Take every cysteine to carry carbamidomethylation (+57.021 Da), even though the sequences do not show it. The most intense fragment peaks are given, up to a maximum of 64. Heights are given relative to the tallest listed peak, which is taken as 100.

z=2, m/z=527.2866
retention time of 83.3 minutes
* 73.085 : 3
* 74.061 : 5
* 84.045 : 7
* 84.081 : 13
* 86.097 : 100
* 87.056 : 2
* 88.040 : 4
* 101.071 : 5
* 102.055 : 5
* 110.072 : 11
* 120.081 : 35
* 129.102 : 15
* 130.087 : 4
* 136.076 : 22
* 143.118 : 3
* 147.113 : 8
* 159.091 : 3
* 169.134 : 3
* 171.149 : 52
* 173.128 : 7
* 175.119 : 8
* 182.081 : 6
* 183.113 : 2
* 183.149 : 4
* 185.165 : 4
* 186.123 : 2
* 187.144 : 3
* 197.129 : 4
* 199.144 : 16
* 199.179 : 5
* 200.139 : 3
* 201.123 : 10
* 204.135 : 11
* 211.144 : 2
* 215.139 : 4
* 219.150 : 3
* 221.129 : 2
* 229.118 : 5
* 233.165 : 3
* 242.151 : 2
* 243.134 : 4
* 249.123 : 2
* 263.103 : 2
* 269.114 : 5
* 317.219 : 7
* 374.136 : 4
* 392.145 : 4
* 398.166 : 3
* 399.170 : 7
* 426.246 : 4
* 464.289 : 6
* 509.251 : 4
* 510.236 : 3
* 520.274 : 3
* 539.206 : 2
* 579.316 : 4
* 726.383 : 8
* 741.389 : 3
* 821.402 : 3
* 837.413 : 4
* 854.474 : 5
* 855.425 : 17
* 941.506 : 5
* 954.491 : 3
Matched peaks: {"imm(L/I)": 86.097, "a2": 171.149, "imm(F)": 120.081, "y7": 855.425, "b2": 199.144, "y1-H2O": 129.102, "imm(K-NH3)": 84.081, "y2": 204.135, "int(VE-CO)": 201.123, "y1": 147.113, "y6": 726.383, "y3": 317.219, "imm(E-H2O)": 84.045, "y4": 464.289, "int(VE)": 229.118, "imm(E)": 102.055, "int(EFD)": 392.145, "y5": 579.316, "y1-NH3": 130.087, "y7-H2O": 837.413, "int(EFD-H2O)": 374.136, "imm(D)": 88.040, "y8": 954.491, "int(FD)": 263.103, "y2-H2O": 186.123}
Top hit: VVEFDFLGK
Match probability: 99%
Modifications: none
Formula: C51H76N10O14
Calculated mass: 1052.5542 Da
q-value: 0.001
Specificity: one end was not made by the enzyme
Order not fixed by the main ion series: none

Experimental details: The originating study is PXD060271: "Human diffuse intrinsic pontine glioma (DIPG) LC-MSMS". The sample was sourced from Homo sapiens. Whole cell lysates pulled down with anti-Flag affinity gel; eluates run on SDS-PAGE, Coomassie-stained, all bands excised and in-gel digested; LC-MS/MS on Q Exactive HF; proteins searched against human UniProt at 1% FDR. Sample conditions: material: cells; extract: anti-Flag immunoprecipitation. The protease here was trypsin. The peptide ions were fragmented by HCD; the mass spectrometer was Q Exactive HF.